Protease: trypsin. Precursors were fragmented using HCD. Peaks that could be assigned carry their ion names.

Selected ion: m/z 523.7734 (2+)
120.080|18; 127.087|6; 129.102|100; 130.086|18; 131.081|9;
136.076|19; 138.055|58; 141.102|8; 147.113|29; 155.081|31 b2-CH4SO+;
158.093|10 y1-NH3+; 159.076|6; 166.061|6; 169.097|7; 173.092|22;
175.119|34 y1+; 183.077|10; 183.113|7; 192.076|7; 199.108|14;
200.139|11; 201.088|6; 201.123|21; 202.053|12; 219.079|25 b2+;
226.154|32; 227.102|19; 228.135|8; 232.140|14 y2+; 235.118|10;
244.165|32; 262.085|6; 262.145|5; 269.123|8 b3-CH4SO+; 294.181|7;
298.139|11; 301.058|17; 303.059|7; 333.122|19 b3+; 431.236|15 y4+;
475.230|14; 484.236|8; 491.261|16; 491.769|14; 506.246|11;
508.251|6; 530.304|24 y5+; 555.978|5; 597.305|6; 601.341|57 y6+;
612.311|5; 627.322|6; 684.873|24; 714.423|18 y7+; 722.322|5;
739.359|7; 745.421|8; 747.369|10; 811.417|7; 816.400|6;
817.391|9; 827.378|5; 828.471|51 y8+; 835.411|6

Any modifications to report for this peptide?
Yes, this peptide carries oxidation on M2.

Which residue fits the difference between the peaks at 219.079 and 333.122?
Measured gap 114.043 versus residue mass 114.043: a match to asparagine (N).

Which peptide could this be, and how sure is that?
AM(+15.99)NLAVQAGR (prob. 99%)